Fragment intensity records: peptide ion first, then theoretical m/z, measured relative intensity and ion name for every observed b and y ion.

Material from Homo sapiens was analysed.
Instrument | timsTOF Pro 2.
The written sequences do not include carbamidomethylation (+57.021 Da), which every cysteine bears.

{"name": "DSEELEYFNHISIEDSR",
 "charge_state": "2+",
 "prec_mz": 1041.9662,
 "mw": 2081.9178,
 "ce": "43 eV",
 "mz_array": [262.1510, 332.1088, 461.1514, 506.2205, 574.2355, 703.2781, 706.3366, 819.4207, 866.3414, 956.4796, 1013.4099],
 "intensity_array": [55, 11, 66, 49, 48, 27, 30, 14, 22, 100, 12],
 "annotation": ["y2", "b3", "b4", "y4", "b5", "b6", "y6", "y7", "b7", "y8", "b8"]}

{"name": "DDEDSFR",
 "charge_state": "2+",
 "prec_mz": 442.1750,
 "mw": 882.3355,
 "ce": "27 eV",
 "mz_array": [231.0612, 322.1874, 360.1038, 409.2194, 524.2463, 653.2889, 768.3159],
 "intensity_array": [15, 40, 33, 58, 89, 100, 27],
 "annotation": ["b2", "y2", "b3", "y3", "y4", "y5", "y6"]}

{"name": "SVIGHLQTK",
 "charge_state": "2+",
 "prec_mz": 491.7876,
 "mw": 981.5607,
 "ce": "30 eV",
 "mz_array": [376.2191, 626.3621, 683.3835, 735.4148, 796.4676],
 "intensity_array": [62, 49, 45, 100, 60],
 "annotation": ["y3", "y5", "y6", "b7", "y7"]}